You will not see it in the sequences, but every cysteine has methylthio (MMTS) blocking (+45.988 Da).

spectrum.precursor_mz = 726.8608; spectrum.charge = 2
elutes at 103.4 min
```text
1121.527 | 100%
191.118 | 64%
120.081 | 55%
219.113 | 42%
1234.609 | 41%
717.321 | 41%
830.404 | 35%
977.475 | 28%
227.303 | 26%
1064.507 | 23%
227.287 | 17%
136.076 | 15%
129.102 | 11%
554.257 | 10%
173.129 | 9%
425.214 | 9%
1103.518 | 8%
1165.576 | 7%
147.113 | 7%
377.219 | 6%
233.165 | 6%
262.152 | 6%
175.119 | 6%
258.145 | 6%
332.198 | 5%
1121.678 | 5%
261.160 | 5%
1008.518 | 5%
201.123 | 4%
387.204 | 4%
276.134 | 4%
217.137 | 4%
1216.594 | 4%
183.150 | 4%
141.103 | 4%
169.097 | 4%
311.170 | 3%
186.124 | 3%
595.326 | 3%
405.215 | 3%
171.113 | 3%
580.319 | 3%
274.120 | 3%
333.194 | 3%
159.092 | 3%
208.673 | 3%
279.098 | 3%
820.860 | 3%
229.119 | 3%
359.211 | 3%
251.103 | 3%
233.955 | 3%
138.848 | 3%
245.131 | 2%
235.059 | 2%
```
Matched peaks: 175.12 -> y1 +R, 262.15 -> y2 +S, 425.21 -> y3 +Y, 554.26 -> y4 +E, 717.32 -> y5 +Y, 830.40 -> y6 +L, 977.48 -> y7 +F, 1064.51 -> y8 +S, 1121.53 -> y9 +G, 1234.61 -> y10 +L, 219.11 -> b2 +AF, 332.20 -> b3 +L, 1103.52 -> y9-H2O, 1216.59 -> y10-H2O, 191.12 -> a2, 171.11 -> int(LG), 233.17 -> int(FL-CO), 251.10 -> int(YS), 258.15 -> int(LGS), 261.16 -> int(FL), 405.22 -> int(FLGS), 120.08 -> imm(F), 136.08 -> imm(Y)
Match: AFLGSFLYEYSR (confidence 99%)
Modified residues: none
Chemical formula: C70H97N15O19
Precursor mass error: -1.0 ppm
Share of listed intensity explained: 76%
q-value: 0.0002
Protein: Albumin (ALB, P02769)
Protein positions: 348-359
Species: Bos taurus
Measured neutral mass: 1451.707 Da
Peptide ends: one end was not made by the enzyme

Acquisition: The sample under study is from Arabidopsis thaliana. Recorded for this sample: strain: Col-0; material: seedlings, 7-day-old; extract: streptavidin pull-down of biotinylated proteins, on-bead trypsin digest. Protein cleavage by trypsin. The mass spectrometer used was Orbitrap Exploris 480, with HCD as the fragmentation method.